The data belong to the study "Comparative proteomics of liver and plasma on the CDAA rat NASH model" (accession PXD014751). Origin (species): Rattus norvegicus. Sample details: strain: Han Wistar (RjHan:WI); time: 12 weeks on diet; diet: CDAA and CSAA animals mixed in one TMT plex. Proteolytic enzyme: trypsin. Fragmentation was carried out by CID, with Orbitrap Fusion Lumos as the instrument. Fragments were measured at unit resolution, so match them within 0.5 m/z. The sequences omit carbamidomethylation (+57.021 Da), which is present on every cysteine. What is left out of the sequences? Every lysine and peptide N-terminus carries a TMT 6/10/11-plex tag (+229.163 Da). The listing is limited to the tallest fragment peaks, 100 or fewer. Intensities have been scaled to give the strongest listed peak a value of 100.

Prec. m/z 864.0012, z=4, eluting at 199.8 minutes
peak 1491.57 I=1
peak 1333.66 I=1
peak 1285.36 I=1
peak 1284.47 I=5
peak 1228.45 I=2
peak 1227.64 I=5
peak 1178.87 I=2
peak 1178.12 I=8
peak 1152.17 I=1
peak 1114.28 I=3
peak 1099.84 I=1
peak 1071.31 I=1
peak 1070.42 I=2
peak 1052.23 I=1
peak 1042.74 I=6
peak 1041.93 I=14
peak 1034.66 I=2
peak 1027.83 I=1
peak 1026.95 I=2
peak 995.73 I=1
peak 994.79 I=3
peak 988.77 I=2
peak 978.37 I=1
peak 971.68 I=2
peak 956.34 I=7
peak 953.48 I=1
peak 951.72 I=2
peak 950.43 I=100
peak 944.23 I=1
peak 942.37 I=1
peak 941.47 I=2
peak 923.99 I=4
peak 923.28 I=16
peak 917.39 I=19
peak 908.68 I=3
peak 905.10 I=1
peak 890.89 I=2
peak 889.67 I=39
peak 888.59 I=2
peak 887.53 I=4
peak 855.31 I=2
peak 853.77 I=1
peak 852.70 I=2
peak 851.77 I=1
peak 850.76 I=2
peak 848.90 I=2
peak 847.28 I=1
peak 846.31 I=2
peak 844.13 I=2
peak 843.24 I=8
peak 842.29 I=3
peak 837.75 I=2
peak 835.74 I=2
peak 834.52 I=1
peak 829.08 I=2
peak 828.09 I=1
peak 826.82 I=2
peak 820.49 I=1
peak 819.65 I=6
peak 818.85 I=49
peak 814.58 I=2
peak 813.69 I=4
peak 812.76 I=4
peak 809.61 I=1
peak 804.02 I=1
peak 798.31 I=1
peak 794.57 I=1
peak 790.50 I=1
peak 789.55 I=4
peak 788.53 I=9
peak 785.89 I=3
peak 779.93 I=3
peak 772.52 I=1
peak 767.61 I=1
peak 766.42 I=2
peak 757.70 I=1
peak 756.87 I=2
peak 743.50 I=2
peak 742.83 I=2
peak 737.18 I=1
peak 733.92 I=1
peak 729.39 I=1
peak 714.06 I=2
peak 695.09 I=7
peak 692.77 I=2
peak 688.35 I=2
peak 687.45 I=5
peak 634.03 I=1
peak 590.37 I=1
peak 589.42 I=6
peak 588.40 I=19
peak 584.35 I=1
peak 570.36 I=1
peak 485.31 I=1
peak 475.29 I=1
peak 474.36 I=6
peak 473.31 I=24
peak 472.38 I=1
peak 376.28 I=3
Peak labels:
ion	m/z
y2	473.31
y3	588.40
b16^2 or y26^3	1041.93
y5	788.53
y2+i	474.36
y3+i	589.42
y4	687.45
b14^2	813.69
y5+i	789.55
y6	887.53
y1	376.28
b7	842.29
y6+i	888.59
y4+i	688.35
b13^2	756.87
Peptide candidates:
* TGVLQGGPESEVEIVKGSQVLVTVDPK	99%
Mods: only the fixed ones
Molecular formula: C145[13C]12H265N34[15N]3O48
Calculated mass: 3451.9746 Da
Mass error: +0.3 ppm
Cleavages seen: 9 of 26
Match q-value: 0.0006
Observed mass: 3451.976 Da
Order not fixed by the main ion series: T1-G7, P8-E13, V15-L21